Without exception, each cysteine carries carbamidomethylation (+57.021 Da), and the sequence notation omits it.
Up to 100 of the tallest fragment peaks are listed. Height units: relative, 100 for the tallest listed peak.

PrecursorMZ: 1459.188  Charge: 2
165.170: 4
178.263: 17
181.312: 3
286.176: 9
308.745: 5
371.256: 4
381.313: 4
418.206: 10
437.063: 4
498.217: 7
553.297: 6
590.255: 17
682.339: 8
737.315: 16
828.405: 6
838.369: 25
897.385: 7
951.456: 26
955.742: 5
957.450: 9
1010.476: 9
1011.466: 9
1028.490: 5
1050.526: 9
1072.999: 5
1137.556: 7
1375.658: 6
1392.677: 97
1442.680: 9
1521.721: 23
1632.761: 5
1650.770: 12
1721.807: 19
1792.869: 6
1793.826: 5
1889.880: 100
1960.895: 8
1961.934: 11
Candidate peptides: {"TALLGNEEEAPAAEEPGTSVLTFGDENR": "secure"}
Modified residues: none | Chemical formula: C123H193N33O49 | Theoretical neutral mass: 2916.3625 Da | Species: Mus musculus
Peaks accounted for:
y18: 1889.88
y13: 1392.68
y8: 951.46
y7: 838.37
y14: 1521.72
y16: 1721.81
y5: 590.26
y6: 737.32
y15: 1650.77
y3: 418.21
b10-NH3: 1011.47
y9: 1050.53
b3: 286.18
b9: 957.45
b10-H2O: 1010.48
b7-NH3: 682.34
y10: 1137.56
int. PAAEE: 498.22
b6-NH3: 553.30
y13-NH3: 1375.66
b8: 828.41
y15-H2O: 1632.76
b10: 1028.49

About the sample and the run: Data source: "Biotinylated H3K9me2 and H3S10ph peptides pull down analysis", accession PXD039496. The sample was obtained from Mus musculus. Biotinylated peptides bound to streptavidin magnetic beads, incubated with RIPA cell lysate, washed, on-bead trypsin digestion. Conditions of this sample: strain: EGFP-SSC cell line; material: spermatogonial stem cell lysate; treatment: H3K9me2 peptide bait; time: 48 h differentiation co-culture; extract: biotin-streptavidin peptide pull-down, on-bead digest. Digestion protease: trypsin. Data were collected on Orbitrap Fusion Lumos. Multiply charged fragments may be listed at their singly charged m/z, since the data were charge-deconvoluted.